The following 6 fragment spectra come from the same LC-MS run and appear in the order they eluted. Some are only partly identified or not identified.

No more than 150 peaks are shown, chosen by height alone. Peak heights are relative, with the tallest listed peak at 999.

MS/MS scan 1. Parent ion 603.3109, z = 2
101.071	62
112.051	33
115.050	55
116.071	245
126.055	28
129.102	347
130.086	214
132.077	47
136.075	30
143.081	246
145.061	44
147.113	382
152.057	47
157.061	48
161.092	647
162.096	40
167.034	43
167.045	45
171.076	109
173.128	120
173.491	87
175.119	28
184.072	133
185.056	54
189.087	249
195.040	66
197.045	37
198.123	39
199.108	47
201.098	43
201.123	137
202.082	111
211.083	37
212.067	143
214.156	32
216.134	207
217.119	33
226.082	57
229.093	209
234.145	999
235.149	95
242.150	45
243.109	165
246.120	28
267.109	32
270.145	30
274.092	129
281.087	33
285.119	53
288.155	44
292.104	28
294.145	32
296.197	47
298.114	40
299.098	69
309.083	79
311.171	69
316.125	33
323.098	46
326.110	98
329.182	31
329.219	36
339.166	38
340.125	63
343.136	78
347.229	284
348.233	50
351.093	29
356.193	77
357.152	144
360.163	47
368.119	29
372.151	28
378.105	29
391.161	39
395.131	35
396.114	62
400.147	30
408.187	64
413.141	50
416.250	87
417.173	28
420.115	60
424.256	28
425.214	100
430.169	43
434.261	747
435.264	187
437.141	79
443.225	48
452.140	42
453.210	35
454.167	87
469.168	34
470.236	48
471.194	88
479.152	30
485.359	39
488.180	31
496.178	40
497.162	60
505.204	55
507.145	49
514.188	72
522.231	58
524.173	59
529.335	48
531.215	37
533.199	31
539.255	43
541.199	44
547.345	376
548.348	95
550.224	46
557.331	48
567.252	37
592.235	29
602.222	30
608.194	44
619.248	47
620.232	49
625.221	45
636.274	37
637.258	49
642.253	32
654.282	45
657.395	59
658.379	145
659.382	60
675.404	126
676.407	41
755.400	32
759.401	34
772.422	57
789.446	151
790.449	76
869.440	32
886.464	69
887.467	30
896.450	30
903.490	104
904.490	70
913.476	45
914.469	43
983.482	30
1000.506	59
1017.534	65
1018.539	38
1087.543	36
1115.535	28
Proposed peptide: TSNNNQLSLSK - 99%
Calculated monoisotopic mass: 1204.6048 Da | Cleavage: one end was not made by the enzyme
Labelled peaks:
234.15  y2
434.26  y4
161.09  a2
147.11  y1
547.35  y5
129.10  y1-H2O
347.23  y3
189.09  b2
130.09  y1-NH3
229.09  internal-NN
216.13  y2-H2O
435.26  y4 iso1
243.11  internal-NQ
789.45  y7
658.38  y6-NH3
357.15  internal-NNQ
201.12  internal-LS
184.07  internal-SN-H2O
675.40  y6
173.13  internal-LS-CO
202.08  internal-SN
171.08  b2-H2O
903.49  y8
548.35  y5 iso1
235.15  y2 iso1
471.19  internal-NNNQ
416.25  y4-H2O
343.14  internal-NNN
356.19  internal-NQL
790.45  y7 iso1
514.19  b5-NH3
904.49  y8 iso1
886.46  y8-NH3
311.17  internal-QLS-H2O
1017.53  y9
101.07  Imm-Q
659.38  y6-NH3 iso1
1000.51  y9-NH3
657.40  y6-H2O
772.42  y7-NH3
285.12  b3-H2O
348.23  y3 iso1
443.23  internal-NQLS
470.24  internal-NNQL
529.34  y5-H2O
242.15  internal-QL
288.16  internal-SLS
430.17  internal-SNNN
201.10  internal-NN-CO
676.41  y6 iso1
162.10  a2 iso1
298.11  internal-SNN-H2O
1018.54  y9 iso1
531.22  b5
329.22  y3-H2O
1087.54  y10-NH3
316.13  internal-SNN
217.12  y2-NH3
214.16  internal-QL-CO
642.25  b6-NH3
329.18  internal-QLS
270.15  internal-SLS-H2O
887.47  y8-NH3 iso1
400.15  b4-NH3
417.17  b4

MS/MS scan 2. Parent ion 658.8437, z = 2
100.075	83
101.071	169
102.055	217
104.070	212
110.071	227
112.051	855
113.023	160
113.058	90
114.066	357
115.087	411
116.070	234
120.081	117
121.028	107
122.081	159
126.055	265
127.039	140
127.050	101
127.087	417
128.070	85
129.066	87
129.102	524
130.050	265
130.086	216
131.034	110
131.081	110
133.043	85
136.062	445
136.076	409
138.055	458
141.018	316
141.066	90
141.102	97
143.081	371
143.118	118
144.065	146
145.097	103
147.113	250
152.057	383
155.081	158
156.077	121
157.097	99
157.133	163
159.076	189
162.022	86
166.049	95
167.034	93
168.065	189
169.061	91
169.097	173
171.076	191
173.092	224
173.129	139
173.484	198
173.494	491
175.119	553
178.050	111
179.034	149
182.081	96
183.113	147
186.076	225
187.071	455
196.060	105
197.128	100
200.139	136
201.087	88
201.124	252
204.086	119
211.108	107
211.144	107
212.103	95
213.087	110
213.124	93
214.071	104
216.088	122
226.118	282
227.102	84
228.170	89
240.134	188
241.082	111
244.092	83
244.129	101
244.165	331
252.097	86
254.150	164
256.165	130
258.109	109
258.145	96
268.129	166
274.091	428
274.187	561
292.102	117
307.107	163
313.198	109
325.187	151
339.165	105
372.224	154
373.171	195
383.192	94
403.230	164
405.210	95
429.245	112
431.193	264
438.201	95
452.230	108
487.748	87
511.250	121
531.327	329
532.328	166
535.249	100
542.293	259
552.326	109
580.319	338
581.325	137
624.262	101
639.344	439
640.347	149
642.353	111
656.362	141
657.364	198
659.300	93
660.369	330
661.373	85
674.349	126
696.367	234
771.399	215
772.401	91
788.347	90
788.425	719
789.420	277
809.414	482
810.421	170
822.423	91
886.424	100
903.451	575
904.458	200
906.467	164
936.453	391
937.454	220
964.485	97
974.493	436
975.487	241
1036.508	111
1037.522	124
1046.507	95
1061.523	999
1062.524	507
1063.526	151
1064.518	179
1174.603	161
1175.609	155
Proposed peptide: AALSADQEKEVR - 99%
Calculated monoisotopic mass: 1315.6732 Da | Cleavage: one end was not made by the enzyme
Labelled peaks:
1061.52  y9
788.43  y6
903.45  y7
274.19  y2
175.12  y1
1062.52  y9 iso1
974.49  y8
115.09  a2
143.08  b2
531.33  y4
102.06  Imm-E
771.40  y6-NH3
904.46  y7 iso1
101.07  Imm-Q
532.33  y4 iso1
403.23  y3
1174.60  y10
1175.61  y10 iso1
325.19  b4-H2O
1063.53  y9 iso2
256.17  b3
511.25  b6-H2O
642.35  y5-H2O
452.23  y7²⁺
886.42  y7-NH3
772.40  y6-NH3 iso1
228.17  a3
487.75  y8²⁺

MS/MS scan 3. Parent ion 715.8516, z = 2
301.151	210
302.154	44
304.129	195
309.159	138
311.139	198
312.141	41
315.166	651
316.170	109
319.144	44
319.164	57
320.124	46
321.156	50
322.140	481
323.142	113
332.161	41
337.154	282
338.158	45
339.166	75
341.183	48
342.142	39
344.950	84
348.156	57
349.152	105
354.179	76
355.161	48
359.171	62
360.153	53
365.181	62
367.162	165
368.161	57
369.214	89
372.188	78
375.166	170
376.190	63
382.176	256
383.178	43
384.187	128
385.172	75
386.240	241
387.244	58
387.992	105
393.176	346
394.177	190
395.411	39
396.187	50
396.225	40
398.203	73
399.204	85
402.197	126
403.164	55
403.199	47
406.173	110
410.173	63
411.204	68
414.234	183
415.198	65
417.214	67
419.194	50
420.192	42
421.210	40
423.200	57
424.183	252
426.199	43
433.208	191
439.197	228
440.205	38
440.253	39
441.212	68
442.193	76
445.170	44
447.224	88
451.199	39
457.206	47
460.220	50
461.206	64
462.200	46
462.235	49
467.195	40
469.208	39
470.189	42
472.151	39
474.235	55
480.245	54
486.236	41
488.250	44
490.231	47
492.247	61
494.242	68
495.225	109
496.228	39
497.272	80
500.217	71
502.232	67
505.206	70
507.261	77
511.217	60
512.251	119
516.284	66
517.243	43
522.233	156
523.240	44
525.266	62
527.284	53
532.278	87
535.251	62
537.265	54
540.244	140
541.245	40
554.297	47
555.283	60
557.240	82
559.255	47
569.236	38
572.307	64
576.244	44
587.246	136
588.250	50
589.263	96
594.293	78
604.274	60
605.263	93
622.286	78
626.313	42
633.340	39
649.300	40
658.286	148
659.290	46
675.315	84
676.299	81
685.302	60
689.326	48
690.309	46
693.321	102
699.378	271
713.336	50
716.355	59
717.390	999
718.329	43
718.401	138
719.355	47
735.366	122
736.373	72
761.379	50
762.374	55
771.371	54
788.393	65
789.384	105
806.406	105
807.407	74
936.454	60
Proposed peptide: LSNVTGYAFYQPA - 65%
Labelled peaks:
315.17  b3
386.24  a4
414.23  b4
735.37  b7
316.17  b3 iso1
789.38  b8-NH3
806.41  b8
497.27  b5-H2O
807.41  b8 iso1
736.37  b7 iso1
788.39  b8-H2O
461.21  y4-NH3
572.31  b6
387.24  a4 iso1
460.22  y4-H2O
554.30  b6-H2O
396.23  b4-H2O

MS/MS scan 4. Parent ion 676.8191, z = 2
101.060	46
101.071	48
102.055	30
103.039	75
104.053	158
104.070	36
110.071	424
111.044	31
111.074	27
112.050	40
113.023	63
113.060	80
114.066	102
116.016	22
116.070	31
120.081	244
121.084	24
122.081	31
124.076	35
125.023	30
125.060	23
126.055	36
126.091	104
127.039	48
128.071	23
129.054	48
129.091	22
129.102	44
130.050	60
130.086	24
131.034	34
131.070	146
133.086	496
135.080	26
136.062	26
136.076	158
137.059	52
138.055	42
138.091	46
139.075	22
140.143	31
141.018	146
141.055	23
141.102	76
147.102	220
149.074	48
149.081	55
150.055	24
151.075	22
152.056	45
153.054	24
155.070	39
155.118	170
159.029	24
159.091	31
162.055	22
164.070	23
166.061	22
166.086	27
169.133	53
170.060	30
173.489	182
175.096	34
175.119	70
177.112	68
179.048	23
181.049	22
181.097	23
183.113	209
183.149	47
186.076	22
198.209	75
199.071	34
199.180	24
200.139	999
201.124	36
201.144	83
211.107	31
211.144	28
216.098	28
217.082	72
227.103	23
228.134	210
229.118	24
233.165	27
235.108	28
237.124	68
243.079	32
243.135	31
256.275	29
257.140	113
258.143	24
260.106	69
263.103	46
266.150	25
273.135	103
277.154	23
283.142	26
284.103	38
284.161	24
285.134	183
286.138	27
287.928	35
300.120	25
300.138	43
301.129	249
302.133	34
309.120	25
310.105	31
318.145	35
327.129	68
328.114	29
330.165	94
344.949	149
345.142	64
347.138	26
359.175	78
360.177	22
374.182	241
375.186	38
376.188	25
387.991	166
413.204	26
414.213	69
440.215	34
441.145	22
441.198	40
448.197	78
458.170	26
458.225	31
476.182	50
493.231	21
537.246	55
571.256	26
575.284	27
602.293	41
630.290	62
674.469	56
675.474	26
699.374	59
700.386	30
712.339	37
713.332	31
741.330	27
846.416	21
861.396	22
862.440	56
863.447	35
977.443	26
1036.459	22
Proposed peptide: NLMQSEIYHFA - 45%
Labelled peaks:
200.14  a2
110.07  Imm-H
120.08  Imm-F
374.18  y3
228.13  b2
104.05  Imm-M
136.08  Imm-Y
330.17  internal-SEI
201.14  a2 iso1
359.18  b3
448.20  internal-YHF
414.21  internal-IYH
327.13  internal-QSE-H2O
237.12  y2
345.14  internal-QSE
537.25  y4
476.18  internal-MQSE
101.07  Imm-Q
375.19  y3 iso1
458.23  internal-QSEI
211.11  b2-NH3
102.06  Imm-E
111.07  Imm-H iso1
347.14  internal-MQS
977.44  y8-NH3
121.08  Imm-F iso1
360.18  b3 iso1
493.23  internal-SEIY

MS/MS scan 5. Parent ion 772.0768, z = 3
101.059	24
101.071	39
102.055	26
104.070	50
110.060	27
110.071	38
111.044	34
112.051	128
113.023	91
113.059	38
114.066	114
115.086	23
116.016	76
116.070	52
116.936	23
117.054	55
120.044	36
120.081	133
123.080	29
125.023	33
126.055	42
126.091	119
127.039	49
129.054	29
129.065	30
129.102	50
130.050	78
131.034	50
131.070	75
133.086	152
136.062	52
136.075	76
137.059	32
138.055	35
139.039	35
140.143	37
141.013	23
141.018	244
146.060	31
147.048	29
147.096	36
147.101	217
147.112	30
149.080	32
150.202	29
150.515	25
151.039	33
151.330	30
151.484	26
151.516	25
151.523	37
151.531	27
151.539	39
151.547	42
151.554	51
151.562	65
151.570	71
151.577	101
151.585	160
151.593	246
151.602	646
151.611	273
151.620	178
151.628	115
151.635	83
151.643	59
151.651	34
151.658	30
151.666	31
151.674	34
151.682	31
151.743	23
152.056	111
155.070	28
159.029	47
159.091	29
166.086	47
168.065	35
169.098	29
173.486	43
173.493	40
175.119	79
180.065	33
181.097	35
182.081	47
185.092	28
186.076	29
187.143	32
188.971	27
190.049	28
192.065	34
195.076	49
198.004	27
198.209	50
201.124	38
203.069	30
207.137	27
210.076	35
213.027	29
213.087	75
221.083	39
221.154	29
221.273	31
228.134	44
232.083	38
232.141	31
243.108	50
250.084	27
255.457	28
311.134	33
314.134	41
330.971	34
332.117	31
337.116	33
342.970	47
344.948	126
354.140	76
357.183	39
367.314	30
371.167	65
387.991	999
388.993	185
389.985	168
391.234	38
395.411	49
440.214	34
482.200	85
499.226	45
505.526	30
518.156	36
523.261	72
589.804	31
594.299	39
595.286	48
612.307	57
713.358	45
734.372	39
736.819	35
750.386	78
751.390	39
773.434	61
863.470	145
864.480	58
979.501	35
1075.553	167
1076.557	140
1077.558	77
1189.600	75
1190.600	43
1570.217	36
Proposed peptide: QNQQLTLSIVNPDLNLYQGR - 90%
Calculated monoisotopic mass: 2313.2077 Da | Cleavage: one end was not made by the enzyme
Labelled peaks:
1075.55  y9
863.47  y7
1076.56  y9 iso1
482.20  b4-NH3
175.12  y1
750.39  y6
1077.56  y9 iso2
354.14  b3-NH3
136.08  Imm-Y
1189.60  y10
523.26  y4
371.17  b3
864.48  y7 iso1
612.31  b5
243.11  b2
595.29  b5-NH3
713.36  b6
499.23  b4
1190.60  y10 iso1
101.07  a1
751.39  y6 iso1
594.30  b5-H2O
232.14  y2

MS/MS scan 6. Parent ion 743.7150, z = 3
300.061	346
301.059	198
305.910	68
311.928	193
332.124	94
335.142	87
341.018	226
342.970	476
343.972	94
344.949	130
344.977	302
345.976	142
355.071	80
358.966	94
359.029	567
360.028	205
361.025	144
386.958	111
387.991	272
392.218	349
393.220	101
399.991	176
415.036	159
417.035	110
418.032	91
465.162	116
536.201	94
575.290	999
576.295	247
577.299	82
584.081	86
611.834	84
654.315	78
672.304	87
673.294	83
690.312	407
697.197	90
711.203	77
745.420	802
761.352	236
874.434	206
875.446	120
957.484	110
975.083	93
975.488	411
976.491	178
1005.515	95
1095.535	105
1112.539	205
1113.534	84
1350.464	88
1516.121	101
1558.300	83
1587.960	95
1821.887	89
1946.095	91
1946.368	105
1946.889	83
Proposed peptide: LKSDFDALNIHTLAN[+0.9840]GGTQGR - 90%
Calculated monoisotopic mass: 2228.1186 Da
Labelled peaks:
575.29  y6
975.49  y10
690.31  y7
576.30  y6 iso1
761.35  y8
874.43  y9
1112.54  y11
976.49  y10 iso1
465.16  internal-SDFD
672.30  y7-H2O
1113.53  y11 iso1
673.29  y7-NH3
577.30  y6 iso2

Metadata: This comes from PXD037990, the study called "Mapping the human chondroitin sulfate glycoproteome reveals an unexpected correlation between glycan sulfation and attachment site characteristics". Glycoproteomic method development for site-specific sequencing of chondroitin sulfate chains on proteoglycan core proteins from human urine of healthy individuals. Enriched glycopeptides from one urine sample were partially (30 s) or exhaustively (3 h) depolymerized with chondroitinase ABC, and a second sample was treated with heparinase only to analyse intact chondroitin sulfate glycopeptides. Recorded for this sample: organism: Homo sapiens; material: urine; clinical group: healthy; extract: strong anion exchange enriched chondroitin sulfate glycopeptides. The protease used was trypsin. Fragment spectra were generated by HCD and measured on Orbitrap Fusion.